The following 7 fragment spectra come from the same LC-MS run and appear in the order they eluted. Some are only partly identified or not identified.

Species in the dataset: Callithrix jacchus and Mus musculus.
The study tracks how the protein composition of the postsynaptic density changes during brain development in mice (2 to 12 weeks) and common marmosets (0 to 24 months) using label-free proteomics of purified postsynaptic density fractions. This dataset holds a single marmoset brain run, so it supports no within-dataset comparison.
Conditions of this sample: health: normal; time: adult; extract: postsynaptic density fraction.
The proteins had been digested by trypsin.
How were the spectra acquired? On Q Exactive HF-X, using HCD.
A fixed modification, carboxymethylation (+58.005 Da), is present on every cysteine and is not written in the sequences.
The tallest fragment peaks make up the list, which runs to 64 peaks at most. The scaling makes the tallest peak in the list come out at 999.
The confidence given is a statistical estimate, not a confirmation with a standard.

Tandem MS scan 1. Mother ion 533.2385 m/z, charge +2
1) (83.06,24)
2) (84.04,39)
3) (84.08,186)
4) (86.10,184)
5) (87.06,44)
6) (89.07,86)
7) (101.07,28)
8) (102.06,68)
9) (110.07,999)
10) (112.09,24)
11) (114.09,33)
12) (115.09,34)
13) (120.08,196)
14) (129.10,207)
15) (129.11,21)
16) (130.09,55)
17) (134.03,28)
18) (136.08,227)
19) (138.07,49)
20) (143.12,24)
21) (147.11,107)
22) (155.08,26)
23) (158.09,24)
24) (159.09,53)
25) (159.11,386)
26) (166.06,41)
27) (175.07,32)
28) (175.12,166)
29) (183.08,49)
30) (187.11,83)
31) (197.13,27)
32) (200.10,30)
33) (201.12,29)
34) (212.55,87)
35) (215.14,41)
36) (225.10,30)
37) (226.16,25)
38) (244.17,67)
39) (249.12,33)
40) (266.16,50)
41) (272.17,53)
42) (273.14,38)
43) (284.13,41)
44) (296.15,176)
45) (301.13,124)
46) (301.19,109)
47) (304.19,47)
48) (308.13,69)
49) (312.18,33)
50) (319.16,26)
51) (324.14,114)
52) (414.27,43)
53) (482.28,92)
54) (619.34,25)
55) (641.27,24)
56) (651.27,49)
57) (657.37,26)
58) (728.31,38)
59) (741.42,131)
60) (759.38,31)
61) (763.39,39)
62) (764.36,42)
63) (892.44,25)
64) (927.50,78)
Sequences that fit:
- AQHSWFCK picked at isotope +1 [65%]
Neutral mass: 1064.462 Da (M+1 peak)
Assignments: 147.11 y1; 308.13 y2; 641.27 y4; 728.31 y5; 200.10 b2; 129.10 y1-H2O; 130.09 y1-NH3; 183.08 b2-NH3; 84.04 imm Q-NH3; 84.08 imm K-NH3; 101.07 imm Q; 110.07 imm H; 120.08 imm F; 159.09 imm W

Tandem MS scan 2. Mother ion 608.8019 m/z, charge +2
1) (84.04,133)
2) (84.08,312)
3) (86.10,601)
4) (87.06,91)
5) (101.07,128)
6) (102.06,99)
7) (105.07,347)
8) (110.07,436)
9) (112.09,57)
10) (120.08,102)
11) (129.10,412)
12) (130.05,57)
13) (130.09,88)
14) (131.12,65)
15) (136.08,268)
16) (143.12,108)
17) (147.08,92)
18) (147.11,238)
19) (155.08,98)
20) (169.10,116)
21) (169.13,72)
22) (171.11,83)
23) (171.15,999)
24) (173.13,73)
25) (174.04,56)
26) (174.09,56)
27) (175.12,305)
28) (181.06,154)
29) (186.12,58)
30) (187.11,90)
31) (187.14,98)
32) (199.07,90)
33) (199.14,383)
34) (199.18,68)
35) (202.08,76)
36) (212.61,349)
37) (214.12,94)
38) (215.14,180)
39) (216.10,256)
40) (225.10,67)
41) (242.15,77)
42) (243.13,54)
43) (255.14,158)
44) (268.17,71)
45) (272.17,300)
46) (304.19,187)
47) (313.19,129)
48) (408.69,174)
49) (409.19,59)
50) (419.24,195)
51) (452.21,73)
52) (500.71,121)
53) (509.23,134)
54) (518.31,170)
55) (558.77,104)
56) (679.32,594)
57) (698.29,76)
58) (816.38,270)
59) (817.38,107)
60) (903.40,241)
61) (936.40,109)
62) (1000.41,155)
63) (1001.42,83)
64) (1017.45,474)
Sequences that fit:
- VVNSHCVFPR picked at isotope +1 [99%]
Elemental formula: C53H82N16O15S | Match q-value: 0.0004 | Neutral mass: 1215.589 Da (M+1 peak)
Assignments: 175.12 y1; 272.17 y2; 419.24 y3; 518.31 y4; 679.32 y5; 816.38 y6; 408.69 y6^2; 903.40 y7; 452.21 y7^2; 1017.45 y8; 509.23 y8^2; 558.77 y9^2; 199.14 b2; 313.19 b3; 698.29 b6; 255.14 y2-NH3; 500.71 y8-NH3^2; 171.15 a2; 174.09 NS-CO internal; 186.12 VN-CO internal; 202.08 NS internal; 214.12 VN internal; 225.10 SH internal; 87.06 imm N; 110.07 imm H; 112.09 imm R-NH3; 120.08 imm F

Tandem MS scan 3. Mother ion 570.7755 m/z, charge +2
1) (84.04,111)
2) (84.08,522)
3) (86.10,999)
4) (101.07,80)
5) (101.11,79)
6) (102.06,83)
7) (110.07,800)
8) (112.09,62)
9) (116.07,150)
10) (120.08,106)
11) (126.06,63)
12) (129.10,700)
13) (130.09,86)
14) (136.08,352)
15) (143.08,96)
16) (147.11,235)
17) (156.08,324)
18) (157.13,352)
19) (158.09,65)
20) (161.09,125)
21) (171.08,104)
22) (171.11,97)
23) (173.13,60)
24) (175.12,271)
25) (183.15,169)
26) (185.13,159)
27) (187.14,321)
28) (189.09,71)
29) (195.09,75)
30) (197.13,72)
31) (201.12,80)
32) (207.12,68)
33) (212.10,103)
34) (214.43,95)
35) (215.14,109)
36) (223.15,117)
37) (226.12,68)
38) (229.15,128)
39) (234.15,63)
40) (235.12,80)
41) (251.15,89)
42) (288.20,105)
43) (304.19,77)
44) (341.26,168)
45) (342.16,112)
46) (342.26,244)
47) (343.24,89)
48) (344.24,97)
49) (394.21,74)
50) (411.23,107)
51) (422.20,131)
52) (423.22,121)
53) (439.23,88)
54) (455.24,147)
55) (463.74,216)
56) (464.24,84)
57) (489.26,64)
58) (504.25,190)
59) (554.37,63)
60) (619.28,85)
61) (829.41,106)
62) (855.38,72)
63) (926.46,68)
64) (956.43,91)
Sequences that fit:
- ALTDDYVESK [60%]
Neutral mass: 1139.536 Da
Assignments: 147.11 y1; 234.15 y2; 855.38 y7; 956.43 y8; 185.13 b2; 129.10 y1-H2O; 130.09 y1-NH3; 157.13 a2; 84.04 imm E-H2O; 84.08 imm K-NH3; 86.10 imm L/I; 101.11 imm K; 102.06 imm E; 136.08 imm Y

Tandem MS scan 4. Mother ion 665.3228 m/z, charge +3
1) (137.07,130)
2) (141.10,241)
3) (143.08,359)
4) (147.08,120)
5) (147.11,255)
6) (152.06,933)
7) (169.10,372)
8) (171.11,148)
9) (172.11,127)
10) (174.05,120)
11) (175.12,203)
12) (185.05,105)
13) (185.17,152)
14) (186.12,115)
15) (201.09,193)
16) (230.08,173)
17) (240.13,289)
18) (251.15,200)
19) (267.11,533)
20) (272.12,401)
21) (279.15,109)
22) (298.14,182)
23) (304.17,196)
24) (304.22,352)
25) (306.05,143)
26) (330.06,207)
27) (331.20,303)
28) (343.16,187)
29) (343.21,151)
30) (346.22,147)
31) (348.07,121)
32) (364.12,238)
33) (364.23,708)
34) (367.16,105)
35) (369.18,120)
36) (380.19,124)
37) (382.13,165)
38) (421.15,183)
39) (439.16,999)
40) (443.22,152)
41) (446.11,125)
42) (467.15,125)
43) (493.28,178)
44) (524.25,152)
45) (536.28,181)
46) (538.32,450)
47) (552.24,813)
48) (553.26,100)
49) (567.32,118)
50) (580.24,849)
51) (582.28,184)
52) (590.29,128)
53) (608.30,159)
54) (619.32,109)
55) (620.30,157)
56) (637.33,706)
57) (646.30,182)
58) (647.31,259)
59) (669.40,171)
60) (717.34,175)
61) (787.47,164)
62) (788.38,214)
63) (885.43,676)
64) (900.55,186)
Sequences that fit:
- AAEAPAAPAESAAPAAGEEPSK picked at isotope +1 [90%]
Elemental formula: C84H133N23O33 | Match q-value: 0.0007 | Protein: Brain acid soluble protein 1 (BASP1, U3DDQ2) | Neutral mass: 1992.947 Da (M+1 peak)
Assignments: 147.11 y1; 331.20 y3; 646.30 y6; 717.34 y7; 788.38 y8; 885.43 y9; 443.22 y9^2; 143.08 b2; 272.12 b3; 343.16 b4; 582.28 b7; 647.31 y6 M+1

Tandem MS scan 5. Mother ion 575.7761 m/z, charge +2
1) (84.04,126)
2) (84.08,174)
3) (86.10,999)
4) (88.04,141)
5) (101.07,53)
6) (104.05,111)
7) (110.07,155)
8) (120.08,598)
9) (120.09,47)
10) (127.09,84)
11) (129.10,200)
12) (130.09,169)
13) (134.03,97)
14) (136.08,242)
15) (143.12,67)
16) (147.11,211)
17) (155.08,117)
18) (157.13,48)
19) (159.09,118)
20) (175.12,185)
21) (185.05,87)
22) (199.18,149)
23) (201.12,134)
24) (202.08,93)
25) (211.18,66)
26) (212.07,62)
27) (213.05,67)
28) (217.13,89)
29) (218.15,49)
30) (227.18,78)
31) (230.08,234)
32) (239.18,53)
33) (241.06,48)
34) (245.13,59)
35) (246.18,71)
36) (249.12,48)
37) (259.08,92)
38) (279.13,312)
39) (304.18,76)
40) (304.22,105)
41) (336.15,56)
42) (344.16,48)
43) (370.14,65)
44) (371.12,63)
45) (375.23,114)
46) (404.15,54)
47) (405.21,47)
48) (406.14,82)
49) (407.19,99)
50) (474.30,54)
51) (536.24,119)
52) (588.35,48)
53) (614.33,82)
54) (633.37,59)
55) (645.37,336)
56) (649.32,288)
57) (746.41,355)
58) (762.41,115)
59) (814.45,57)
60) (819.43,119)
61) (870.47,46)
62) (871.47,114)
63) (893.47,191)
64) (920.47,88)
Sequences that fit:
- DNTGILECVK picked at isotope +1 [99%]
Elemental formula: C47H80N12O19S | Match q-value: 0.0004 | Neutral mass: 1149.538 Da (M+1 peak)
Assignments: 147.11 y1; 246.18 y2; 407.19 y3; 536.24 y4; 649.32 y5; 762.41 y6; 819.43 y7; 920.47 y8; 230.08 b2; 129.10 y1-H2O; 130.09 y1-NH3; 212.07 b2-H2O; 213.05 b2-NH3; 370.14 b4-H2O; 371.12 b4-NH3; 88.04 a1; 202.08 a2; 404.15 LEC internal; 84.04 imm E-H2O; 84.08 imm K-NH3; 86.10 imm L/I

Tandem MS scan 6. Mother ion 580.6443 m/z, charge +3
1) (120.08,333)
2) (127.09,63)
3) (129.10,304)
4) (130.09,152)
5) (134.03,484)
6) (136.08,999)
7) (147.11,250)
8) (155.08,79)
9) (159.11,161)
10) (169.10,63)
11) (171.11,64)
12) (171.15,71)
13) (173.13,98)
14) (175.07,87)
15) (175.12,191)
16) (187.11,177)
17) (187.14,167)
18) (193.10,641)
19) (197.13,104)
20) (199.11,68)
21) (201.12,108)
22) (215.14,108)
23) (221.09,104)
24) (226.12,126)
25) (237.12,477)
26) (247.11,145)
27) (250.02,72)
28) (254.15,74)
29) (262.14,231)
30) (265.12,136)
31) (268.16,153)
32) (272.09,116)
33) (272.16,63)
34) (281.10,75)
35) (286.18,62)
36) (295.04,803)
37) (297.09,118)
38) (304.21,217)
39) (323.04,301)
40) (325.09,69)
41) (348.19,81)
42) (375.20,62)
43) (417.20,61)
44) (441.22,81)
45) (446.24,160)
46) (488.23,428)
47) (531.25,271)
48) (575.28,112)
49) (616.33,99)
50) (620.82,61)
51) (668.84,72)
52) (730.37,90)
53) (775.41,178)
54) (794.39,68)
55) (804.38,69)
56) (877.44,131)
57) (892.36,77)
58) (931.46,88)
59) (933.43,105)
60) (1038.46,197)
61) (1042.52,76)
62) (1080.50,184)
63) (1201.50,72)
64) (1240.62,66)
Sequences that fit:
- VSVVNPTAQCTHALLK picked at isotope +1 [80%]
Neutral mass: 1738.911 Da (M+1 peak)
Assignments: 147.11 y1; 187.14 y3^2; 620.82 y11^2; 187.11 b2; 286.18 b3; 129.10 y1-H2O; 130.09 y1-NH3; 668.84 y12-H2O^2; 169.10 b2-H2O; 268.16 b3-H2O; 159.11 a2

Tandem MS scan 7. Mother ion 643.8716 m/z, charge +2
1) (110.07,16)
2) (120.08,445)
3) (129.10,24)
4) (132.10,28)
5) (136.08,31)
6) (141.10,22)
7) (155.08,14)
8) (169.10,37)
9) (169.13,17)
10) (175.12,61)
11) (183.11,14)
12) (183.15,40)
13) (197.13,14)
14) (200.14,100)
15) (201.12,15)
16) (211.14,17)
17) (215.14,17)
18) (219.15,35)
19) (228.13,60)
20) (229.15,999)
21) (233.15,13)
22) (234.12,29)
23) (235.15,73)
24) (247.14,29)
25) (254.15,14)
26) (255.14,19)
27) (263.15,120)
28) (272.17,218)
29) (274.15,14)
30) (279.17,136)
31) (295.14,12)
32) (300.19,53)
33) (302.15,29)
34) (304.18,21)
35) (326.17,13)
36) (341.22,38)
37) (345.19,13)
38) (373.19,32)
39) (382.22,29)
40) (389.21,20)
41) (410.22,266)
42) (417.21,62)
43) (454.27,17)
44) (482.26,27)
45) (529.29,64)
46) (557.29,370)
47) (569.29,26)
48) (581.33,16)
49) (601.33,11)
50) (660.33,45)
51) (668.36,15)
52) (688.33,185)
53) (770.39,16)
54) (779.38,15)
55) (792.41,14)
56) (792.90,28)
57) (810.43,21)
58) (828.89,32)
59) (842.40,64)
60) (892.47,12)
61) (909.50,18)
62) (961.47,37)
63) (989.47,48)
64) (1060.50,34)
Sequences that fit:
- NLISPDLGVVFL [75%]
Neutral mass: 1285.729 Da
Assignments: 132.10 y1; 279.17 y2; 228.13 b2; 341.22 b3; 810.43 b8; 909.50 b9; 892.47 b9-NH3; 200.14 a2; 120.08 imm F